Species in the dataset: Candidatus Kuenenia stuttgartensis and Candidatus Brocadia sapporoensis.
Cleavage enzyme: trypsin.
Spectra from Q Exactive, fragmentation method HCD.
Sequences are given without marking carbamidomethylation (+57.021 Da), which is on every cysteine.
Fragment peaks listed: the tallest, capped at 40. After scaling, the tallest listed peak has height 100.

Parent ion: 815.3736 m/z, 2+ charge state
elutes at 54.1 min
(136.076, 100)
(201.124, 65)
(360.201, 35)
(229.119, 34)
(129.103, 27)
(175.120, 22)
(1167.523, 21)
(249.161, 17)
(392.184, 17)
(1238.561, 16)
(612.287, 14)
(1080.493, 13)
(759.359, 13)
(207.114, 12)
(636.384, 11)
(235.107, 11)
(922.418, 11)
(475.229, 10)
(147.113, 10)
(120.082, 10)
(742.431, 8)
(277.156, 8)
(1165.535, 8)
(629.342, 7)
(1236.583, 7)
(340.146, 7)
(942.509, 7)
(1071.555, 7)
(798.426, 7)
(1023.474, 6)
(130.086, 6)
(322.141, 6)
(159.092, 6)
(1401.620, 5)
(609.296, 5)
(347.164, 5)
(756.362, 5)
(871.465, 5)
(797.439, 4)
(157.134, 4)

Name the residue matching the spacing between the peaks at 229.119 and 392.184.
The difference is 163.065, which corresponds to tyrosine (Y), residue mass 163.063.

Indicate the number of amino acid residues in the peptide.
Residues: 15.

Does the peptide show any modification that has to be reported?
Modifications to report: none.

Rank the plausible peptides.
#1 DIYASGTYFHDGGAR: 0.99

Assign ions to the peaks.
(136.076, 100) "immonium Y"
(201.124, 65) "a2"
(360.201, 35) "y4"
(229.119, 34) "b2"
(129.103, 27) "unassigned"
(175.120, 22) "y1"
(1167.523, 21) "y11"
(249.161, 17) "int. IY-CO"
(392.184, 17) "b3"
(1238.561, 16) "y12"
(612.287, 14) "y6"
(1080.493, 13) "y10"
(759.359, 13) "y7"
(207.114, 12) "int. YA-CO"
(636.384, 11) "unassigned"
(235.107, 11) "int. YA"
(922.418, 11) "y8"
(475.229, 10) "y5"
(147.113, 10) "unassigned"
(120.082, 10) "immonium F"
(742.431, 8) "unassigned"
(277.156, 8) "int. IY"
(1165.535, 8) "unassigned"
(629.342, 7) "unassigned"
(1236.583, 7) "unassigned"
(340.146, 7) "unassigned"
(942.509, 7) "unassigned"
(1071.555, 7) "unassigned"
(798.426, 7) "unassigned"
(1023.474, 6) "y9"
(130.086, 6) "unassigned"
(322.141, 6) "int. YAS"
(159.092, 6) "unassigned"
(1401.620, 5) "y13"
(609.296, 5) "unassigned"
(347.164, 5) "unassigned"
(756.362, 5) "unassigned"
(871.465, 5) "unassigned"
(797.439, 4) "unassigned"
(157.134, 4) "unassigned"